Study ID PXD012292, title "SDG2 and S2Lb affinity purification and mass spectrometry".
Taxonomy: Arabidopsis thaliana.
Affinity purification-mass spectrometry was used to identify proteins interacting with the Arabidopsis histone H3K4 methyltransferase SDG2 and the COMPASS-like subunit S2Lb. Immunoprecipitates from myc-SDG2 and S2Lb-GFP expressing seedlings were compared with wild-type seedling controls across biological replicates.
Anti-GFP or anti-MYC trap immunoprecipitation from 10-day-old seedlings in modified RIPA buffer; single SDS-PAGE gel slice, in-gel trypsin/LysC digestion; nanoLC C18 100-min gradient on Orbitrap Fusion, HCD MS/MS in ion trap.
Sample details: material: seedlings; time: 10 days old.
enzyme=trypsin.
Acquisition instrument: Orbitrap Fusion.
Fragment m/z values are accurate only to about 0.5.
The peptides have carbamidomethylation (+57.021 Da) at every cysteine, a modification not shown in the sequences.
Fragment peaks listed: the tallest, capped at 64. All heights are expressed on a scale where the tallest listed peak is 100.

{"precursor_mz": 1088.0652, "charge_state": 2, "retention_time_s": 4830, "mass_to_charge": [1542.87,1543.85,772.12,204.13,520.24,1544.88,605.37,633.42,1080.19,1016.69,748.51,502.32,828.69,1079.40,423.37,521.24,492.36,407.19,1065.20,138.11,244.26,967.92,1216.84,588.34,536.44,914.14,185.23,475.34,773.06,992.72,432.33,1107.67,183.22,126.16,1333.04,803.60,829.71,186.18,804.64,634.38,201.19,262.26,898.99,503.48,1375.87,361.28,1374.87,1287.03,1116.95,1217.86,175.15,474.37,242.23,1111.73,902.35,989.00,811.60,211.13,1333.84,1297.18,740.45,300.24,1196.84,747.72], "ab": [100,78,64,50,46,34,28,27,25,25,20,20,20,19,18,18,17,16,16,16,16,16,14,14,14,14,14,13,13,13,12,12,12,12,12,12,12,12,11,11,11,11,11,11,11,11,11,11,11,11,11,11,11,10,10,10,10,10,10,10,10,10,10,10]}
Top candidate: IAGYDIPAGTTVNVNAWAVSR, 0.99
Calculated monoisotopic mass: 2174.1120 Da
Error: +1.8 ppm
Explained intensity: 55%
Bonds covered: 13 of 20
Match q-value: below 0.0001
Neutral mass: 2174.116 Da
Order not shown by the fragments: I1-A2, Y4-D5, P7-A8, G9-T10, T11-V12, N15-W17
Peak annotations:
y1	175.15
b2	185.23
b3	242.23
y2-18	244.26
y2	262.26
y3	361.28
y4	432.33
a5	492.36
b5-18	502.32
b5	520.24
b5 isotope	521.24
a6	605.37
b6	633.42
b6 isotope	634.38
y15^2+	772.12
y7	803.60
y16^2+	828.69
y8	902.35
y18^2+	967.92
y9	1016.69
prec-18^2+	1079.40
y11	1216.84
y11 isotope	1217.86
y13	1374.87
y13 isotope	1375.87
y15	1542.87
y15 isotope	1543.85